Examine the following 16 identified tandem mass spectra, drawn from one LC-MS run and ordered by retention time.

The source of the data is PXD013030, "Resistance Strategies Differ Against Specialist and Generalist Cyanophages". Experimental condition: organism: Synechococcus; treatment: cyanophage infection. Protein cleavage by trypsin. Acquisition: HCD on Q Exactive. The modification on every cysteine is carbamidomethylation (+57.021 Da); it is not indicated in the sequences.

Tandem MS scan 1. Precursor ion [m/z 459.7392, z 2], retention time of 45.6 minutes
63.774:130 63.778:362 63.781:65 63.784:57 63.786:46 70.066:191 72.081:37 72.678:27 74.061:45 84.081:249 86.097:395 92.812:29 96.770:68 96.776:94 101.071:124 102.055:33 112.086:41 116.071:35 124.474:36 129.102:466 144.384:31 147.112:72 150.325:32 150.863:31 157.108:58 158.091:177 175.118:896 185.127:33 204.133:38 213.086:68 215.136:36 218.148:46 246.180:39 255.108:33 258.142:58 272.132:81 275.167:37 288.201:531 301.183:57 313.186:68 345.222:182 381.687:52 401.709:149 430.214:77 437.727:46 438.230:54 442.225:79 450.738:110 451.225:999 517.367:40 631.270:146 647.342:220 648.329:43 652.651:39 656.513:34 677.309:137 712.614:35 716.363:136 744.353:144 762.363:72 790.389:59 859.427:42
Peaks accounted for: y1 175.118 | y2 288.201 | y6 647.342 | y7 762.363 | y7++ 381.687 | b2 272.132 | b6 631.270 | b7 744.353 | y1-H2O 157.108 | y1-NH3 158.091 | b2-NH3 255.108 | a7 716.363 | precursor-H2O++ 450.738 | precursor-NH3++ 451.225 | immonium L/I 86.097 | immonium R-NH3 112.086
Candidate: RDTGNSIR
Certainty: 90%
Chemical formula: C35H63N15O14; Theoretical neutral mass: 917.4679 Da; Intensity explained: 52%; Bonds covered: 4 of 7; Measured neutral mass: 917.464 Da

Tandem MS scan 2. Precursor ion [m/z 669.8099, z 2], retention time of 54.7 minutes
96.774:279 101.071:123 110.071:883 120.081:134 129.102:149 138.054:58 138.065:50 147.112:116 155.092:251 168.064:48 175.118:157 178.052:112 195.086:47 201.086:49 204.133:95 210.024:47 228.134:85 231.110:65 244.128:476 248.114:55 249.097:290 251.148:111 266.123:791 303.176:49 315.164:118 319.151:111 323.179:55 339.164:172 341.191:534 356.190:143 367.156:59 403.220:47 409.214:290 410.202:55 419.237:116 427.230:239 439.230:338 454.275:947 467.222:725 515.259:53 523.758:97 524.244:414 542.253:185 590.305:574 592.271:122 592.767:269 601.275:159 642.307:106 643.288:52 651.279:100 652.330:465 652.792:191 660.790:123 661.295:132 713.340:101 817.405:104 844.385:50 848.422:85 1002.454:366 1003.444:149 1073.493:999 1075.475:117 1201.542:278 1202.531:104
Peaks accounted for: y1 175.118 | y3 303.176 | y6 642.307 | y7 713.340 | y8 844.385 | y10 1002.454 | y11 1073.493 | y12 1201.542 | y12++ 601.275 | b2 266.123 | y12-H2O++ 592.271 | y12-NH3++ 592.767 | b2-H2O 248.114 | b2-NH3 249.097 | b3-H2O 319.151 | precursor-NH3++ 661.295 | immonium Q 101.071 | immonium H 110.071
Candidate: HQAGTMAMAHAGR
Certainty: 99%
Chemical formula: C53H87N21O16S2; Theoretical neutral mass: 1337.6081 Da; Intensity explained: 36%; Bonds covered: 8 of 12; Measured neutral mass: 1337.605 Da

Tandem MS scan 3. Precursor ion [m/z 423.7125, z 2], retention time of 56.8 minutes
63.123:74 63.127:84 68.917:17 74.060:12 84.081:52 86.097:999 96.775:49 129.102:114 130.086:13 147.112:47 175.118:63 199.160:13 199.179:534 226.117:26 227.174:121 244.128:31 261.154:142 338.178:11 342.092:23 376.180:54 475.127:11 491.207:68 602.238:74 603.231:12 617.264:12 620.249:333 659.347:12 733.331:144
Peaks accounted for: y1 147.112 | y2 261.154 | y3 376.180 | y4 491.207 | y5 620.249 | y6 733.331 | b2 227.174 | y1-H2O 129.102 | y1-NH3 130.086 | y2-NH3 244.128 | y5-H2O 602.238 | a2 199.179 | immonium K-NH3 84.081 | immonium L/I 86.097
Candidate: LLEDDNK
Certainty: 99%
Chemical formula: C35H59N9O15; Theoretical neutral mass: 845.4131 Da; Intensity explained: 87%; Bonds covered: 6 of 6; Measured neutral mass: 845.410 Da

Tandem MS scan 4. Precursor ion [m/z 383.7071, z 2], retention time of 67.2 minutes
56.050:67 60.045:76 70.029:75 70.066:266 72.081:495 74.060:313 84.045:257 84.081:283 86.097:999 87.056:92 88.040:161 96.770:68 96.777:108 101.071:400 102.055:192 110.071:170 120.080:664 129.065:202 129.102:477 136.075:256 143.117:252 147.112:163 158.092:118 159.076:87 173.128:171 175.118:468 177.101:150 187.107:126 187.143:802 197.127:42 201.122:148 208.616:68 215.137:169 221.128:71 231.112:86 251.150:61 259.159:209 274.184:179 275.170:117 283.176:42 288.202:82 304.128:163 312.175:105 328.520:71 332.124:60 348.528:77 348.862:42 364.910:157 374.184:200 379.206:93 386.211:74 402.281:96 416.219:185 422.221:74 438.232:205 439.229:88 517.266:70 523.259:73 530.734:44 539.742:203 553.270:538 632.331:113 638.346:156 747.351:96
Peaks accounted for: y1 147.112 | y3 275.170 | y4 438.232 | y6 638.346 | b2 129.065 | y1-H2O 129.102 | y2-NH3 201.122 | a2 101.071 | immonium S 60.045 | immonium K-NH3 84.081 | immonium L/I 86.097 | immonium Y 136.075
Candidate: GASLYGAK
Certainty: 90%
Chemical formula: C34H55N9O11; Theoretical neutral mass: 765.4021 Da; Intensity explained: 29%; Bonds covered: 4 of 7; Measured neutral mass: 765.400 Da

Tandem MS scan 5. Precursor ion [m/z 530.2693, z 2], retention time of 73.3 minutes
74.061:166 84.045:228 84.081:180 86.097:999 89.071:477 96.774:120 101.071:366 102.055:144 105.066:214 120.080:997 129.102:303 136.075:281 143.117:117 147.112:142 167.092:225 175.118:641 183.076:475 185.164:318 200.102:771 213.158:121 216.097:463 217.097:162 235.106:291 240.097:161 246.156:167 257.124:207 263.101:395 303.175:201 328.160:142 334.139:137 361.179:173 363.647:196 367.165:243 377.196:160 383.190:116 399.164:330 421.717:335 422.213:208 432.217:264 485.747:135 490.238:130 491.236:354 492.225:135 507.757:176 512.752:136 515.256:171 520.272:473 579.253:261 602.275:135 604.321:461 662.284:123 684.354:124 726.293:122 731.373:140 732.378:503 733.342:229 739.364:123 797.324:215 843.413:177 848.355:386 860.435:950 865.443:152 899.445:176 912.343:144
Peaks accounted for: y1 175.118 | y2 246.156 | y3 377.196 | y4 491.236 | y5 604.321 | y6 732.378 | y7 860.435 | b2 200.102 | b3 328.160 | y7-NH3 843.413 | y7-NH3++ 422.213 | b2-NH3 183.076 | immonium Q-NH3 84.045 | immonium L/I 86.097 | immonium Q 101.071
Candidate: AQQQLNMAR
Certainty: 99%
Chemical formula: C42H74N16O14S; Theoretical neutral mass: 1058.5291 Da; Intensity explained: 37%; Bonds covered: 7 of 8; Measured neutral mass: 1058.524 Da
Probable second peptide in the scan: FDAM[Oxidation]M[Oxidation]AADR/2 at m/z 530.21, with b2 263.101 | b3 334.139 | y3 361.179 | y4 432.217 | y5 579.253 | y6 726.293 | y7 797.324

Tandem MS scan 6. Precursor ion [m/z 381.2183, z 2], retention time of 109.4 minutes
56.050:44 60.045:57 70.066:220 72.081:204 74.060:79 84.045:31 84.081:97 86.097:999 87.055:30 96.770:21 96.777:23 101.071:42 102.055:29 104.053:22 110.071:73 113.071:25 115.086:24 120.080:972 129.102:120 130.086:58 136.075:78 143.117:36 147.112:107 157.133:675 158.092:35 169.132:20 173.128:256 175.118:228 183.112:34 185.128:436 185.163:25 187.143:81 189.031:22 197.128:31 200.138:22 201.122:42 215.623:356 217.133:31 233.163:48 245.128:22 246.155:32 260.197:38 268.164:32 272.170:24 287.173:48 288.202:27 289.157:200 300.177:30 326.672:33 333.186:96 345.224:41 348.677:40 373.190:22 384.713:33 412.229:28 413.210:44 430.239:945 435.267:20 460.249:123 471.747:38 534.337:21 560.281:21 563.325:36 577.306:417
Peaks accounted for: y1 175.118 | y2 246.155 | y3 333.186 | y4 430.239 | y4++ 215.623 | y5 577.306 | y5++ 289.157 | b2 185.128 | y1-NH3 158.092 | y4-H2O 412.229 | y4-NH3 413.210 | y5-NH3 560.281 | a2 157.133 | internal FP-CO 217.133 | internal FP 245.128 | immonium S 60.045 | immonium P 70.066 | immonium L/I 86.097 | immonium F 120.080
Candidate: ALFPSAR
Certainty: 98%
Chemical formula: C35H56N10O9; Theoretical neutral mass: 760.4232 Da; Intensity explained: 71%; Bonds covered: 5 of 6; Measured neutral mass: 760.422 Da

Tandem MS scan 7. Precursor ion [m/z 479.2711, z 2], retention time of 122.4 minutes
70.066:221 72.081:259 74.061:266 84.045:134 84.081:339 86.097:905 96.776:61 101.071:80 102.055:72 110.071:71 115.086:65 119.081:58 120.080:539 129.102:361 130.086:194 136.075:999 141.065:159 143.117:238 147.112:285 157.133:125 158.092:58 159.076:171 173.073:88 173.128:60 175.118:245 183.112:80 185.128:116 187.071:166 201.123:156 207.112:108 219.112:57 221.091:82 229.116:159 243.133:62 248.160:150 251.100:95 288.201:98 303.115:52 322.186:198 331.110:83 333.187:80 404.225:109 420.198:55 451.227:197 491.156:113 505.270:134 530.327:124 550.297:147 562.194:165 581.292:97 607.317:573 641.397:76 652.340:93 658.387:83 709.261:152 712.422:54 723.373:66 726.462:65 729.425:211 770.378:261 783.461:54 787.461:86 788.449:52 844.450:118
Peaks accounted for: y1 175.118 | y2 288.201 | y4 530.327 | y5 658.387 | y6 729.425 | y7 844.450 | b2 229.116 | y1-NH3 158.092 | a2 201.123 | immonium E-H2O 84.045 | immonium L/I 86.097 | immonium Q 101.071 | immonium E 102.055
Candidate: LDAQLEIR
Certainty: 99%
Chemical formula: C41H72N12O14; Theoretical neutral mass: 956.5291 Da; Intensity explained: 22%; Bonds covered: 6 of 7; Measured neutral mass: 956.528 Da

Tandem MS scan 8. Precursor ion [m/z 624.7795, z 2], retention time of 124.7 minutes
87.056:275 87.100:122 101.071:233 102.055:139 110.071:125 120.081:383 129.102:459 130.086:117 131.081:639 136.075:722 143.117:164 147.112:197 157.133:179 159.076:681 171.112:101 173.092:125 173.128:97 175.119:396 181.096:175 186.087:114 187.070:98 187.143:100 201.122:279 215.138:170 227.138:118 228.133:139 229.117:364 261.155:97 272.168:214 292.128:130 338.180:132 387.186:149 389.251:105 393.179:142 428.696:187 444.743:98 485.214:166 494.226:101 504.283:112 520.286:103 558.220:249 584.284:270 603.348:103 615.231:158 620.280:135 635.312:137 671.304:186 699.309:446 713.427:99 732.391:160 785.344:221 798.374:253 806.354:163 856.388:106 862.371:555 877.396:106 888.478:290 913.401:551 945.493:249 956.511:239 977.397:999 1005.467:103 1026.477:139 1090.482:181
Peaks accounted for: y1 175.119 | y2 338.180 | y3 485.214 | y4 584.284 | y5 699.309 | y6 862.371 | y7 977.397 | y8 1090.482 | b2 159.076 | b4 387.186 | y4-CH4SO 520.286 | y5-CH4SO 635.312 | y6-CH4SO 798.374 | y7-CH4SO 913.401 | y8-CH4SO 1026.477 | a2 131.081 | immonium Y 136.075
Candidate: SAIDYDVM[Oxidation]YR
Certainty: 99%
Chemical formula: C54H81N13O19S; Theoretical neutral mass: 1247.5492 Da; Intensity explained: 45%; Bonds covered: 8 of 9; Measured neutral mass: 1247.544 Da

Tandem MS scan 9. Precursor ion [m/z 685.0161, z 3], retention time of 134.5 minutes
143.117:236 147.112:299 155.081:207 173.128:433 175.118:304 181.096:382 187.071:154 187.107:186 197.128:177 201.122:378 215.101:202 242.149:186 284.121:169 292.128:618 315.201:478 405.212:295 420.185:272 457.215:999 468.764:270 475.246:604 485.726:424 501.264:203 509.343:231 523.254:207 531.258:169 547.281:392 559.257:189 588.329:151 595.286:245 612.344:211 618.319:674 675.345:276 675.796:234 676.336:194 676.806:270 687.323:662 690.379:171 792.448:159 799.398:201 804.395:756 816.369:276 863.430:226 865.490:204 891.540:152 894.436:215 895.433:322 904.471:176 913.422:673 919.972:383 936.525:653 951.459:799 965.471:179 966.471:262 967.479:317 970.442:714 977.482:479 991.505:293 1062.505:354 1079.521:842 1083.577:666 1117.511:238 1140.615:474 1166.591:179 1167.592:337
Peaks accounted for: y1 147.112 | y3 315.201 | y5 501.264 | y7 687.323 | y8 816.369 | y9 913.422 | y9++ 457.215 | y10 970.442 | y10++ 485.726 | y11 1117.511 | y11++ 559.257 | y16++ 799.398 | y17++ 863.430 | y18++ 919.972 | y19++ 977.482 | b2 215.101 | b5 612.344 | b8 865.490 | b9 936.525 | b9++ 468.764 | b11 1140.615 | y2-NH3 201.122 | b13-NH3++ 675.345 | a2 187.107 | internal PG 155.081 | internal EG 187.071 | internal LQ 242.149 | internal GPE 284.121
Candidate: VDLQRPGVAFGPEGEGEPAK
Certainty: 99%
Chemical formula: C90H141N25O30; Theoretical neutral mass: 2052.0276 Da; Intensity explained: 45%; Bonds covered: 14 of 19; Measured neutral mass: 2052.026 Da
Probable second peptide in the scan: YQQFWAAGNASK/2 at m/z 685.83, with b2 292.128 | b3 420.185 | y6 547.281 | y7 618.319 | y8 804.395 | y9 951.459 | y10 1079.521

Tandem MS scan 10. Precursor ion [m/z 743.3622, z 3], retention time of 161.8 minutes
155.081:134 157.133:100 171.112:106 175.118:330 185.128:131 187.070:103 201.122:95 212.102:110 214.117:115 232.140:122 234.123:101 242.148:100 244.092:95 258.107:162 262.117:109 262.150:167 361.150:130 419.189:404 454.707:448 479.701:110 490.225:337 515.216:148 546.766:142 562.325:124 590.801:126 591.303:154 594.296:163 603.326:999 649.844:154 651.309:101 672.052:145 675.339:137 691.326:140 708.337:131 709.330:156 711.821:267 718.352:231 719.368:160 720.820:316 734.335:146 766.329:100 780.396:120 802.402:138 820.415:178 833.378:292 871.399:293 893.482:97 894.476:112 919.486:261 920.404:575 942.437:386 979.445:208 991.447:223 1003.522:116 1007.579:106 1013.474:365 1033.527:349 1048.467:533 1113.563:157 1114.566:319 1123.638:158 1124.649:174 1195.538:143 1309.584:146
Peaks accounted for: y1 175.118 | y2 262.150 | y5 603.326 | y6 718.352 | y7 833.378 | y8 920.404 | y9 991.447 | y10 1048.467 | y11 1195.538 | y12 1309.584 | b6 719.368 | b7 820.415 | b8 919.486 | b9 1033.527 | b10++ 590.801 | b7-H2O 802.402 | b10++ isotope 591.303
Candidate: KAYLDQTVNFGASDDPMISR
Certainty: 99%
Chemical formula: C96H150N26O33S; Theoretical neutral mass: 2227.0579 Da; Intensity explained: 39%; Bonds covered: 12 of 19; Measured neutral mass: 2227.065 Da
Probable second peptide in the scan: EGAIGYLNQSYIR/2 at m/z 742.38, with b2 187.070 | b3 258.107 | y6 780.396 | y7 893.482 | y9 1113.563

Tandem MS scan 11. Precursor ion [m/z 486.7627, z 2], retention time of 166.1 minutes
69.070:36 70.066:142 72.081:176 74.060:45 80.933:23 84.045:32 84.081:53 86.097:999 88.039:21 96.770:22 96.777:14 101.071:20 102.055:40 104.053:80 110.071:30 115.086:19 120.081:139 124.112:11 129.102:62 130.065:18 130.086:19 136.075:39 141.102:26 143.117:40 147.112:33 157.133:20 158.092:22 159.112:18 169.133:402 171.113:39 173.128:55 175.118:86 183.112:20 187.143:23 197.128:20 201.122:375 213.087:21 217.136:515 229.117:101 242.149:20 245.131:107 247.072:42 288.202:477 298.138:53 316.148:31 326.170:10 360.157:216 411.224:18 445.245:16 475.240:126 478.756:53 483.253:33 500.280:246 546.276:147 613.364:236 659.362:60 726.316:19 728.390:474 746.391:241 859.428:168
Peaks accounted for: y1 175.118 | y2 288.202 | y4 500.280 | y5 613.364 | y6 728.390 | y7 859.428 | b2 245.131 | b3 360.157 | y1-NH3 158.092 | y4-NH3 483.253 | a2 217.136 | internal DL-CO 201.122 | internal PD 213.087 | internal DL 229.117 | internal MD 247.072 | internal DLP 326.170 | immonium P 70.066 | immonium L/I 86.097 | immonium D 88.039 | immonium M 104.053
Candidate: IMDLPDLR
Certainty: 99%
Chemical formula: C42H73N11O13S; Theoretical neutral mass: 971.5110 Da; Intensity explained: 66%; Bonds covered: 6 of 7; Measured neutral mass: 971.511 Da

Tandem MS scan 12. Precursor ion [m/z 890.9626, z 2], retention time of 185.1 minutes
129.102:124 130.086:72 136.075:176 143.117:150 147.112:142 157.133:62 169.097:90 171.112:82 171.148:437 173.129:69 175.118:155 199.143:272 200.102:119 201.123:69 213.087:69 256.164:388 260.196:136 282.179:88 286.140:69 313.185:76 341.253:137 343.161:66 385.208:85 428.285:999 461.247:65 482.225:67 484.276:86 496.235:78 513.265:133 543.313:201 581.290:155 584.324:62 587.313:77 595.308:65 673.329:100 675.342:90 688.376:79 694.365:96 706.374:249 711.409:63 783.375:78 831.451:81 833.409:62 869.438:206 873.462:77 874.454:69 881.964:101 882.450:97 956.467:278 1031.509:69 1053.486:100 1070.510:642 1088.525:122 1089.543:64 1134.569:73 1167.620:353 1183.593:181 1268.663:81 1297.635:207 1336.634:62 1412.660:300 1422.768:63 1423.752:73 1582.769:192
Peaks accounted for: y1 147.112 | y2 260.196 | y4 428.285 | y5 543.313 | y6 706.374 | y7 869.438 | y8 956.467 | y9 1070.510 | y10 1183.593 | y11 1297.635 | y12 1412.660 | y14 1582.769 | b2 199.143 | b3 256.164 | b5 484.276 | y1-H2O 129.102 | y1-NH3 130.086 | y9-NH3 1053.486 | y14-NH3++ 783.375 | b6-NH3 581.290 | a2 171.148 | precursor-NH3++ 882.450 | internal GL-CO 143.117 | internal PA 169.097 | internal GL 171.112 | internal DP 213.087 | internal PAL 282.179 | internal GLD 286.140 | internal LDN 343.161 | internal VGLD 385.208 | immonium Y 136.075
Candidate: VVGLDNLNSYYDPALK
Certainty: 99%
Chemical formula: C81H125N19O26; Theoretical neutral mass: 1779.9043 Da; Intensity explained: 68%; Bonds covered: 13 of 15; Measured neutral mass: 1779.911 Da

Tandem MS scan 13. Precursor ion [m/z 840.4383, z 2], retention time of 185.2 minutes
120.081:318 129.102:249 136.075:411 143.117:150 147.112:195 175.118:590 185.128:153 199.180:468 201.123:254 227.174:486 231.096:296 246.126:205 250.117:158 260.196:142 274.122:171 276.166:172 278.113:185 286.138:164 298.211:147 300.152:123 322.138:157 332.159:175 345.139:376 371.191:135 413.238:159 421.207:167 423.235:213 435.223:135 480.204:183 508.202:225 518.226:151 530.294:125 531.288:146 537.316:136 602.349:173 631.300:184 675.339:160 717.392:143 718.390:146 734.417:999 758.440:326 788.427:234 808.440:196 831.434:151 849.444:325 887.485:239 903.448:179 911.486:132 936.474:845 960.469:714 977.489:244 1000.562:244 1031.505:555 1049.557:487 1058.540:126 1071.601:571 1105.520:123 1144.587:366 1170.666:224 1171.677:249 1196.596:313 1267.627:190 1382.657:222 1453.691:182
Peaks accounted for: y1 175.118 | y2 276.166 | y3 423.235 | y6 734.417 | y7 849.444 | y8 936.474 | y9 1049.557 | y10 1196.596 | y11 1267.627 | y12 1382.657 | y13 1453.691 | b2 227.174 | b3 298.211 | b4 413.238 | y6-NH3 717.392 | a2 199.180 | precursor-CH4SO++ 808.440 | internal LAD 300.152 | internal LADA 371.191 | immonium F 120.081
Candidate: LLADAM[Oxidation]LSDPTLFTR
Certainty: 99%
Chemical formula: C74H122N18O24S; Theoretical neutral mass: 1678.8600 Da; Intensity explained: 40%; Bonds covered: 11 of 14; Measured neutral mass: 1678.862 Da
Probable second peptide in the scan: TENYVALEGVNLDIK/2 at m/z 839.44, with y1 147.112 | b2 231.096 | y2 260.196 | b3 345.139 | b4 508.202 | y5 602.349 | y7 758.440 | y8 887.485 | y9 1000.562 | y10 1071.601 | y11 1170.666

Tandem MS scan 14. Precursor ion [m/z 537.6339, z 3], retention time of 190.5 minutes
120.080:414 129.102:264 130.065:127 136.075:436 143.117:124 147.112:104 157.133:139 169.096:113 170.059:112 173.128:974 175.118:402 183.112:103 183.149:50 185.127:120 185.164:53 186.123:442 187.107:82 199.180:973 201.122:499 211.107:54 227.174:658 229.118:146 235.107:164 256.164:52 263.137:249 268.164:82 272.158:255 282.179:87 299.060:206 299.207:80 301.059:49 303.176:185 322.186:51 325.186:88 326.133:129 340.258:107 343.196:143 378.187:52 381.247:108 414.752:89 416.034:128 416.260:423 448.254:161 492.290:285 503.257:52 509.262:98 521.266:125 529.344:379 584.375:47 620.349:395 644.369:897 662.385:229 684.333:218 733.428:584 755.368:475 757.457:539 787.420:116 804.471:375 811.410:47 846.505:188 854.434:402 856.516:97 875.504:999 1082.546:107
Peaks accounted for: y1 175.118 | y2 303.176 | y3 416.260 | y4 529.344 | y5 644.369 | y6 757.457 | y7 856.516 | b5 521.266 | b6 684.333 | b7 755.368 | b7++ 378.187 | b8 854.434 | b10 1082.546 | b5-H2O 503.257 | immonium Y 136.075
Candidate: KYGATYAVLDILQR
Certainty: 99%
Chemical formula: C74H119N19O21; Theoretical neutral mass: 1609.8828 Da; Intensity explained: 30%; Bonds covered: 9 of 13; Measured neutral mass: 1609.880 Da
Probable second peptide in the scan: SIAAIQGLFR/2 at m/z 538.31, with b2 201.122 | b3 272.158 | y2 322.186 | b4 343.196 | y4 492.290 | y5 620.349 | y6 733.428 | y7 804.471 | y8 875.504

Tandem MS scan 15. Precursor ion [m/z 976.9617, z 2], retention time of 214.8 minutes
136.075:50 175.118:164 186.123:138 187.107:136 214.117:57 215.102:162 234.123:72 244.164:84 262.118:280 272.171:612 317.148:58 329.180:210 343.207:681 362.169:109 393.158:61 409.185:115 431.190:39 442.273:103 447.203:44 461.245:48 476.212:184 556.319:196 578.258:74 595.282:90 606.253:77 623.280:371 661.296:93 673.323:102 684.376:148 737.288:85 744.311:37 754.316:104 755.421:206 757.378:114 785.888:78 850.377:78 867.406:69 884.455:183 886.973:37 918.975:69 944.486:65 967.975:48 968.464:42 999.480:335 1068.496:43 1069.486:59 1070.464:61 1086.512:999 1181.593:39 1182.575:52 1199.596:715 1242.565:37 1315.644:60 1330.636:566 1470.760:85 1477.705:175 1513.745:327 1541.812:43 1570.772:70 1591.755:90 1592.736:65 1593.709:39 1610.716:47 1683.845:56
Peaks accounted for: y1 175.118 | y2 272.171 | y3 343.207 | y4 442.273 | y5 556.319 | y6 684.376 | y8 884.455 | y9 999.480 | y10 1086.512 | y11 1199.596 | y12 1330.636 | y13 1477.705 | y14 1591.755 | b2 215.102 | b3 362.169 | b4 476.212 | b5 623.280 | b6 754.316 | b7 867.406 | b14 1610.716 | y10-H2O 1068.496 | y11-H2O 1181.593 | y11-NH3 1182.575 | b5-NH3 606.253 | b6-NH3 737.288 | b7-NH3 850.377 | a2 187.107 | a5 595.282 | internal NV-CO 186.123 | internal NV 214.117 | internal FN-CO 234.123 | internal FN 262.118 | internal NFM 393.158 | internal FNF 409.185
Candidate: DVFNFMLSDEAQNVAPR
Certainty: 99%
Chemical formula: C85H129N23O28S; Theoretical neutral mass: 1951.9098 Da; Intensity explained: 75%; Bonds covered: 14 of 16; Measured neutral mass: 1951.909 Da

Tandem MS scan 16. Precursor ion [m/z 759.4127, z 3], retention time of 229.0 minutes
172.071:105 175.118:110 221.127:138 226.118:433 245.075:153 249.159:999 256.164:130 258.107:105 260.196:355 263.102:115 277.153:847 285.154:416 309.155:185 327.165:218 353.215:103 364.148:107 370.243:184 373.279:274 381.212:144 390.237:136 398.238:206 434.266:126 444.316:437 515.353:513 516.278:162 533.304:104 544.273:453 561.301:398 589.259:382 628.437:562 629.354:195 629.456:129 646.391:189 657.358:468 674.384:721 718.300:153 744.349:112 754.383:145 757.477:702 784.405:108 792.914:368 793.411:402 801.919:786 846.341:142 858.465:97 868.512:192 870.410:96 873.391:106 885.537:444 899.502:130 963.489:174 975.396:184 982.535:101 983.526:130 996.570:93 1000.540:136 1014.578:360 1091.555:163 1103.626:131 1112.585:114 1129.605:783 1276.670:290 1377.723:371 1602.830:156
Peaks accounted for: y2 260.196 | y3 373.279 | y4 444.316 | y5 515.353 | y6 628.437 | y7 757.477 | y8 885.537 | y9 1014.578 | y10 1129.605 | y11 1276.670 | y12 1377.723 | y14 1602.830 | y14++ 801.919 | y15++ 858.465 | b2 277.153 | b3 390.237 | b5 561.301 | b6 674.384 | b8 899.502 | b9 1000.540 | y8-NH3 868.512 | y8-H2O++ 434.266 | y9-H2O 996.570 | y10-NH3 1112.585 | y14-H2O++ 792.914 | y14-NH3++ 793.411 | b5-NH3 544.273 | b6-NH3 657.358 | b9-H2O 982.535 | a2 249.159 | a5 533.304 | a6 646.391 | internal GN 172.071 | internal PQ 226.118 | internal DE 245.075 | internal LAA 256.164 | internal EQ 258.107 | internal FD 263.102 | internal IGN 285.154 | internal PQT-H2O 309.155 | internal PQT 327.165 | internal TFD 364.148 | internal IGNL 398.238 | internal PQTFD 589.259 | internal PQTFDE 718.300
Candidate: LYIGNLPQTFDEQELAALIK
Certainty: 99%
Chemical formula: C105H166N24O32; Theoretical neutral mass: 2275.2100 Da; Intensity explained: 85%; Bonds covered: 15 of 19; Measured neutral mass: 2275.216 Da